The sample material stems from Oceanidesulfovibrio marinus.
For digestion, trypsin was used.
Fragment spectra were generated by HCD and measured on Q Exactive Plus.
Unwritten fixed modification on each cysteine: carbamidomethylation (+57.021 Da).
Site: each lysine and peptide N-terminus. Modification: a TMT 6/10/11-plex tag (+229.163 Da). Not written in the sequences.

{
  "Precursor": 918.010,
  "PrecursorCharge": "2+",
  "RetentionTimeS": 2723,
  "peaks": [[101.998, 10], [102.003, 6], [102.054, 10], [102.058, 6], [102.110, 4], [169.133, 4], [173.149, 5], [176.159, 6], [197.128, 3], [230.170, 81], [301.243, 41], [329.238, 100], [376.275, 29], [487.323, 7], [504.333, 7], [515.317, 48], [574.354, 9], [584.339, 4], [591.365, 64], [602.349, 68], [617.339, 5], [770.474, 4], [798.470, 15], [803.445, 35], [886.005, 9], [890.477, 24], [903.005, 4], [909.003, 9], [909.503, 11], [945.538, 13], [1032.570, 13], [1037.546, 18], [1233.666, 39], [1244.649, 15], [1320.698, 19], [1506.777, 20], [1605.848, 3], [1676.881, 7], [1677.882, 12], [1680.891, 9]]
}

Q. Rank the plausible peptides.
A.
1. VWSPVFSPDSQK, firm

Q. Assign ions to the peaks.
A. {"y1": 376.275, "y2": 504.333, "y3": 591.365, "y5": 803.445, "y6": 890.477, "y7": 1037.546, "y9": 1233.666, "y9++": 617.339, "y10": 1320.698, "y11": 1506.777, "b1": 329.238, "b2": 515.317, "b3": 602.349, "b5": 798.470, "b6": 945.538, "b7": 1032.570, "b9": 1244.649, "b3-H2O": 584.339, "a1": 301.243, "a2": 487.323, "a3": 574.354, "a5": 770.474, "prec-H2O++": 909.003, "prec-NH3++": 909.503, "internal-PV-CO": 169.133, "internal-PV": 197.128, "tag ion": 230.170}

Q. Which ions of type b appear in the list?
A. b1, b2, b3, b5, b6, b7 and b9.